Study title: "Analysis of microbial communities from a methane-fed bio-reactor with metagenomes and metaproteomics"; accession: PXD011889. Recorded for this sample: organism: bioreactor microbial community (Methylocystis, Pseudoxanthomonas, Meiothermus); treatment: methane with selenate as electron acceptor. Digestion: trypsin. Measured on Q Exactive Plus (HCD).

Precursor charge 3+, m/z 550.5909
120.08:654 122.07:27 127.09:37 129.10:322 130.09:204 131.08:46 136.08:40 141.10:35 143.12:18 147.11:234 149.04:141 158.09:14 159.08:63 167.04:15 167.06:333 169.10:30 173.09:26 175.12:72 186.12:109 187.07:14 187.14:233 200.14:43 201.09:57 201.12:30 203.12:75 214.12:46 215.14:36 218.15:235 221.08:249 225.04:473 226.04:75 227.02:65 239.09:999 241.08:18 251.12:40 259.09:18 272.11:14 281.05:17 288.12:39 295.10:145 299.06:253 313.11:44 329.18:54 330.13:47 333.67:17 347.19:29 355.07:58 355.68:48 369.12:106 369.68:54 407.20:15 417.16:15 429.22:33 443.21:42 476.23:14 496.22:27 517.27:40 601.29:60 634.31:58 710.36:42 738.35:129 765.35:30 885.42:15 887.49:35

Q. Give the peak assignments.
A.
147.11  y1 +K
218.15  y2 +A
347.19  y3 +E
476.23  y4 +E
634.31  y6 +SA
765.35  y7 +M
215.14  b2 +TL
601.29  b5 +DRD
738.35  b6 +H
369.68  b6(2+)
885.42  b7 +F
443.21  b7(2+)
129.10  y1-H2O
130.09  y1-NH3
200.14  y2-H2O
201.12  y2-NH3
329.18  y3-H2O
187.14  a2
710.36  a6
288.12  int. SAE
330.13  int. AEE
417.16  int. SAEE
120.08  imm(F)

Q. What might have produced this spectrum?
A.
  TLDRDHFMSAEEAK (high, 99%)

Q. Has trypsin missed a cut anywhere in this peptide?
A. Yes, 1: after R4.

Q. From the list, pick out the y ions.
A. y1, y2, y3, y4, y6 and y7.

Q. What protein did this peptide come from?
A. ATP-dependent Clp protease proteolytic subunit (clpP, A0A9W6GSI5, Methylocystis echinoides), residues 177 to 190.

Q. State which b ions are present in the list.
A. b2, b5, b6 and b7.